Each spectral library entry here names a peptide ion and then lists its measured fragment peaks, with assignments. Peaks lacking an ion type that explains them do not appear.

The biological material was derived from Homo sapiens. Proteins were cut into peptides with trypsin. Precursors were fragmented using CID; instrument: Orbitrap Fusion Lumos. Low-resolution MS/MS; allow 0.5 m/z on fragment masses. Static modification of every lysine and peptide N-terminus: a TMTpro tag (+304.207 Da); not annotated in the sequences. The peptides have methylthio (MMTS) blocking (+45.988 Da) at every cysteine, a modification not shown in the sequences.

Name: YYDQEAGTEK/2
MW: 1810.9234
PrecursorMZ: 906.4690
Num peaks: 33
440.22 8 a1
451.27 29 y1
468.23 25 b1
580.37 10 y2
631.31 13 b2
681.36 8 y3
738.36 45 y4
746.30 100 b3
747.33 13 b3 iso1
809.42 34 y5
810.40 7 y5 iso1
874.46 21 b4
875.52 6 b4 iso1
897.61 57 precursor-H2O++
938.49 18 y6
975.42 6 a5
1003.41 45 b5
1004.46 7 b5 iso1
1048.52 12 y7-H2O
1066.53 57 y7
1067.58 13 y7 iso1
1074.42 40 b6
1075.35 7 b6 iso1
1131.55 7 b7
1181.58 21 y8
1182.62 4 y8 iso1
1214.41 4 b8-H2O
1232.50 15 b8
1343.59 9 b9-H2O
1344.67 40 y9
1345.65 13 y9 iso1
1361.55 27 b9
1362.52 9 b9 iso1
Confidence: almost certain

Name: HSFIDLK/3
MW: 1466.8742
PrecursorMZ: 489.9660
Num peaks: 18
265.24 2 b2++
329.72 15 b3-H2O++
338.70 24 b3++
395.26 39 b4++
396.70 5 y4++
442.28 4 b1
451.34 76 y1
452.78 100 b5++
484.02 34 precursor-H2O+++
509.27 40 b6++
529.26 3 b2
564.38 24 y2
565.31 4 y2 iso1
676.37 8 b3
679.37 41 y3
680.36 7 y3 iso1
792.48 9 y4
793.45 2 y4 iso1
Confidence: almost certain

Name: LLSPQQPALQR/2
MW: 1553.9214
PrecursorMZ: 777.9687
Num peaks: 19
390.34 16 a1
418.32 65 b1
531.42 52 b2
567.37 11 y5-NH3
584.34 35 y5
600.43 10 b3-H2O
618.40 68 b3
619.47 9 b3 iso1
769.09 59 precursor-H2O++
843.57 10 b5
937.51 89 y8
938.51 12 y8 iso1
971.56 46 b6
972.53 7 b6 iso1
1024.54 85 y9
1025.59 17 y9 iso1
1137.61 100 y10
1138.63 21 y10 iso1
1380.80 10 b10
Confidence: almost certain

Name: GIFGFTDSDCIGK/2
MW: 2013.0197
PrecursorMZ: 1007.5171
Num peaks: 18
362.33 26 b1
451.27 27 y1
475.31 63 b2
508.41 100 y2
509.27 36 y2 iso1
594.31 19 a3
622.38 76 b3
679.32 28 b4
770.38 97 y4
826.45 48 b5
885.62 23 y5
927.60 28 b6
928.41 19 b6 iso1
972.43 80 y6
999.48 94 precursor-NH3++
1042.53 81 b7
1244.55 51 b9
1393.57 50 b10
Confidence: almost certain